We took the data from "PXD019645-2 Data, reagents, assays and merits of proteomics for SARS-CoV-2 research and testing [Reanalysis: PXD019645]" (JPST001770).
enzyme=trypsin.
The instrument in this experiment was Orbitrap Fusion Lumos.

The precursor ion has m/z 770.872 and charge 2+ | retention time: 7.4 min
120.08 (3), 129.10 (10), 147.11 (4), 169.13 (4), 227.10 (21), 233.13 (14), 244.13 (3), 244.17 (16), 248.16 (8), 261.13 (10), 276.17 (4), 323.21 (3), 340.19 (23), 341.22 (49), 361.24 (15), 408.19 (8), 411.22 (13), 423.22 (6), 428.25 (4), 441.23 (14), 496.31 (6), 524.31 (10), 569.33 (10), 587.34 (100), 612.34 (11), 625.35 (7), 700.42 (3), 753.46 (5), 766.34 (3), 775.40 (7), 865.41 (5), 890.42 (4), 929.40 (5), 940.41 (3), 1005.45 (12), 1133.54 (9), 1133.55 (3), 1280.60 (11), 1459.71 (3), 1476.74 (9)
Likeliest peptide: M(ox)LFKDDYPSSPPK, firm, 99%
Modifications: oxidation on M1 | Calculated monoisotopic mass: 1539.7279 Da | Bond coverage: 10 of 12 | Observed mass: 1539.729 Da | Order not shown by the fragments: M1-L2, P8-S9
Ion assignments: y3 (341.22) | y2 (244.17) | a2 (233.13) | y4-NH3 (411.22) | y9 (1005.45) | y6 (612.34) | y11 (1280.60) | b2 (261.13) | y1-H2O (129.10) | b3 (408.19) | y7 (775.40) | b7 (929.40) | b7-CH4SO (865.41) | y1 (147.11) | y4 (428.25) | y8 (890.42) | imm F (120.08) | b6 (766.34) | y3-H2O (323.21) | y10 (1133.55)